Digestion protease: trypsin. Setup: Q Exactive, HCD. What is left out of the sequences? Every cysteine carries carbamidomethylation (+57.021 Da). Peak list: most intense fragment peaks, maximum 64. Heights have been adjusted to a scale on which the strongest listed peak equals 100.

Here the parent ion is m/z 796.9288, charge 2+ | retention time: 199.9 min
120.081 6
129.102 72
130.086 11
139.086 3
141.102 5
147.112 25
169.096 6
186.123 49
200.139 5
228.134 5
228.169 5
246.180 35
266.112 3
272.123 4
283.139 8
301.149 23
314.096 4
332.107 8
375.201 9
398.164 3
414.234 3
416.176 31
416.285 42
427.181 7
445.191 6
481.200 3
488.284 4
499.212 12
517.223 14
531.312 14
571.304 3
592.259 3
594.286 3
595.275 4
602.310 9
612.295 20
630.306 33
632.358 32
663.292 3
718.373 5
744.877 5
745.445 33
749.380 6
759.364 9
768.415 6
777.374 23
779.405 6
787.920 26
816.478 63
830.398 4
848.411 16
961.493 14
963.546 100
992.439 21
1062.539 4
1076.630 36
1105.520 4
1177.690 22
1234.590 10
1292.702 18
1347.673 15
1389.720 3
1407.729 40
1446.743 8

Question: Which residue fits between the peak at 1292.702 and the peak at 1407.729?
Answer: The two peaks differ by 115.027; this matches aspartate (D), residue mass 115.027.

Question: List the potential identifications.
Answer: GKDDTLFALTDGIVK
Posterior probability: 99%
Alternative assignments: n/a

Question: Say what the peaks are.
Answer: 147.11 -> y1; 246.18 -> y2; 416.29 -> y4; 531.31 -> y5; 632.36 -> y6; 745.45 -> y7; 816.48 -> y8; 963.55 -> y9; 1076.63 -> y10; 1292.70 -> y12; 1407.73 -> y13; 768.42 -> y14 2+; 186.12 -> b2; 301.15 -> b3; 416.18 -> b4; 517.22 -> b5; 630.31 -> b6; 777.37 -> b7; 848.41 -> b8; 961.49 -> b9; 1062.54 -> b10; 1234.59 -> b12; 1347.67 -> b13; 1446.74 -> b14; 129.10 -> y1-H2O; 130.09 -> y1-NH3; 228.17 -> y2-H2O; 1389.72 -> y13-H2O; 169.10 -> b2-NH3; 283.14 -> b3-H2O; 398.16 -> b4-H2O; 499.21 -> b5-H2O; 612.30 -> b6-H2O; 759.36 -> b7-H2O; 830.40 -> b8-H2O; 602.31 -> a6; 749.38 -> a7; 787.92 -> p-H2O 2+; 314.10 -> internal DDT-H2O; 332.11 -> internal DDT; 445.19 -> internal DDTL; 120.08 -> immonium F